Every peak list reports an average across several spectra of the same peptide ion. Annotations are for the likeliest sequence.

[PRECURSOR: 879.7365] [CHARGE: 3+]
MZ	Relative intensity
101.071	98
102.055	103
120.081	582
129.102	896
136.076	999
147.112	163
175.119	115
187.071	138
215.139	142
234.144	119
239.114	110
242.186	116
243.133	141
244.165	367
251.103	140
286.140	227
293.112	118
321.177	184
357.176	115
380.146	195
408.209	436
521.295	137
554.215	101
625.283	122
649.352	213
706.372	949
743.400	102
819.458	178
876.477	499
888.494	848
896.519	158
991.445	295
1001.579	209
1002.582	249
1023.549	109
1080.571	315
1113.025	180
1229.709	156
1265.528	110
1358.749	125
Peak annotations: 147.112 -> y1 | 234.144 -> y2 | 321.177 -> y3 | 408.209 -> y4 | 521.295 -> y5 | 649.352 -> y7 | 706.372 -> y8 | 819.458 -> y9 | 876.477 -> y10 | 1023.549 -> y11 | 1080.571 -> y12 | 1265.528 -> b13 | 129.102 -> y1-H2O | 554.215 -> b6-H2O | 101.071 -> a1 | 187.071 -> int EG | 215.139 -> int IT | 293.112 -> int YE | 380.146 -> int TYD | 102.055 -> E immonium | 120.081 -> F immonium | 136.076 -> Y immonium
Potential peptides:
  QN(deam)GDGVGGSITYDYEGFGIGGAISSSK: 60%
  Q(deam)NGDGVGGSITYDYEGFGIGGAISSSK: 25%
From protein: Outer membrane porin C (ompC, P06996)
Position in protein: 196-222

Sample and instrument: The analysed material came from Escherichia coli. These are HCD spectra.